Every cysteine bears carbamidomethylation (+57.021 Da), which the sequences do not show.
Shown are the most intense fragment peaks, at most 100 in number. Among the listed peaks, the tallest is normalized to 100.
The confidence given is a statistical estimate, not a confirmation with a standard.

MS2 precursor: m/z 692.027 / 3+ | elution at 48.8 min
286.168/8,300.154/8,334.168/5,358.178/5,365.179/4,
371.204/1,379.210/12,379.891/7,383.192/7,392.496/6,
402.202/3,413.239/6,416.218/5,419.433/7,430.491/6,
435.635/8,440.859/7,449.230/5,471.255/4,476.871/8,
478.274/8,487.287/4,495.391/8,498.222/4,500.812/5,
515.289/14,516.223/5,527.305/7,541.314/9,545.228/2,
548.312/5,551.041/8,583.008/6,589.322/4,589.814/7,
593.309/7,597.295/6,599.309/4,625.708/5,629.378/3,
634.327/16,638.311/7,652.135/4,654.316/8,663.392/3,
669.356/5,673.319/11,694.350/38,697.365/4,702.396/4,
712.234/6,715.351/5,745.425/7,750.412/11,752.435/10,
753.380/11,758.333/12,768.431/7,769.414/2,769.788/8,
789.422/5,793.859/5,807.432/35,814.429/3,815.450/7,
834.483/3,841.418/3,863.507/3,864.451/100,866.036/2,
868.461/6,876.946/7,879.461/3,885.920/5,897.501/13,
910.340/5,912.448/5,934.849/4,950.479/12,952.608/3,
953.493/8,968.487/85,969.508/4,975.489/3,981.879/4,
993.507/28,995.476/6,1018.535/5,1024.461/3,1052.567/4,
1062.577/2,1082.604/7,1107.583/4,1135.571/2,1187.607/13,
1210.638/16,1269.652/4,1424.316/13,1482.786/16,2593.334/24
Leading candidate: ESGKIPGVEALEGITDVGFR (prob. 99%)
Modified residues: none
Formula: C91H148N24O31
Monoisotopic mass: 2073.0742 Da
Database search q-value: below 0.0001
Order not fixed by the main ion series: E1-K4, P6-G7
Ions assigned: 864.451 (y8), 968.487 (b10), 694.350 (y6), 807.432 (y7), 993.507 (y9), 634.327 (b13++), 1210.638 (b12), 515.289 (b5), 379.210 (y3), 950.479 (b19++), 750.412 (b8-H2O), 300.154 (int(VEA)), 478.274 (y4), 383.192 (int(PGVE)), 768.431 (b8), 593.309 (y5), 876.946 (b18++), 413.239 (int(VEAL)), 597.295 (b12-NH3++), 669.356 (b7), 449.230 (b9++), 789.422 (y7-H2O), 487.287 (a5), 589.322 (y11++), 879.461 (b9-H2O), 402.202 (b4), 975.489 (y9-H2O)

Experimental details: Source species: Flavobacterium johnsoniae. The sample was digested using trypsin. Mass spectrometer: timsTOF Pro.